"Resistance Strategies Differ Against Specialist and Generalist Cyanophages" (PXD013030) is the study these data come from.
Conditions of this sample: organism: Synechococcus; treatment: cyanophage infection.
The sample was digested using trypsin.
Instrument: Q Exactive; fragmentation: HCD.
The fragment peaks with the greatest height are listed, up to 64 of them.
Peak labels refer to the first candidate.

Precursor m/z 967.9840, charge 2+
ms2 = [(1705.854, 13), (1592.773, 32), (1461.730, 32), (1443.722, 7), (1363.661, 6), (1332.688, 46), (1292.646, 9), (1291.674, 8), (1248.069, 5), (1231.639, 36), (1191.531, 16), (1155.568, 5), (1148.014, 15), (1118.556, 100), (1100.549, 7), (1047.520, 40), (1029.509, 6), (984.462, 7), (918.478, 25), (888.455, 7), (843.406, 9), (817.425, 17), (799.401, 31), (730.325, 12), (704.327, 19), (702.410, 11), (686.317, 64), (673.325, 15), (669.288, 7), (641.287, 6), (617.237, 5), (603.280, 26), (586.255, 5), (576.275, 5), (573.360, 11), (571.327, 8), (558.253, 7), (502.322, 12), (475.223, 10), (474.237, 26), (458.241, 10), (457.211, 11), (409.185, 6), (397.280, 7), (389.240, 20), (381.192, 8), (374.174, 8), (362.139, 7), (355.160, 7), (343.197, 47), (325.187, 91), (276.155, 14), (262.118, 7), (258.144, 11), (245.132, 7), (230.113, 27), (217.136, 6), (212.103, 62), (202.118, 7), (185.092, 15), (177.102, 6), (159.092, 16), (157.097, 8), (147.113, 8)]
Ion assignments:
147.113 → y1 +K
276.155 → y2 +E
389.240 → y3 +I
502.322 → y4 +L
573.360 → y5 +A
702.410 → y6 +E
918.478 → y8 +TD
1047.520 → y9 +E
1231.639 → y11 +IA
1332.688 → y12 +T
1461.730 → y13 +E
1592.773 → y14 +M
1705.854 → y15 +L
230.113 → b2 +[Carbamidomethyl]-AT
343.197 → b3 +L
474.237 → b4 +M
603.280 → b5 +E
704.327 → b6 +T
888.455 → b8 +IA
258.144 → y2-H2O
1029.509 → y9-H2O
1443.722 → y13-H2O
212.103 → b2-H2O
325.187 → b3-H2O
686.317 → b6-H2O
799.401 → b7-H2O
202.118 → a2
217.136 → internal LM-CO
245.132 → internal LM
362.139 → internal MET
374.174 → internal LME
475.223 → internal TLME
Peptide: [Carbamidomethyl]-ATLMETIAETDEALIEK (0.65); alternatively other (0.35)
Measured neutral mass: 1933.953 Da